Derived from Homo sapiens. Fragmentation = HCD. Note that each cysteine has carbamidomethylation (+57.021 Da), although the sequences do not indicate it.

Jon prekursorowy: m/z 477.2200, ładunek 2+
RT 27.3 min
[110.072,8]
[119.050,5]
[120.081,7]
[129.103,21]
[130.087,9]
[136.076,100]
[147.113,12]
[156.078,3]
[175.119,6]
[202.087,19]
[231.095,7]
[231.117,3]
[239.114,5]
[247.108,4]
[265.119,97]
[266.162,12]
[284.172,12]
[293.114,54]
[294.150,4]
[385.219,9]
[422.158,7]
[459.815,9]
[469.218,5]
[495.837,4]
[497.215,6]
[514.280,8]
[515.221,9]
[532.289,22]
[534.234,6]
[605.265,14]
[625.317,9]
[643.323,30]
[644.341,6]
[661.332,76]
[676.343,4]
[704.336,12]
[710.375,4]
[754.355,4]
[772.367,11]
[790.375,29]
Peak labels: 147.113 -> y1 +K, 284.172 -> y2 +H, 385.219 -> y3 +T, 532.289 -> y4 +F, 661.332 -> y5 +E, 790.375 -> y6 +E, 293.114 -> b2 +YE, 422.158 -> b3 +E, 129.103 -> y1-H2O, 130.087 -> y1-NH3, 266.162 -> y2-H2O, 514.280 -> y4-H2O, 643.323 -> y5-H2O, 772.367 -> y6-H2O, 265.119 -> a2, 239.114 -> internal-TH, 110.072 -> H immonium, 120.081 -> F immonium, 136.076 -> Y immonium
Rank 1: YEEFTHK
Confidence: 90%
Close rivals: none
PTMs: none; Theoretical neutral mass: 952.4290 Da; Intensity explained: 79%; From protein: Pre-mRNA-processing-splicing factor 8 (PRPF8, Q6P2Q9); Neutral mass: 952.425 Da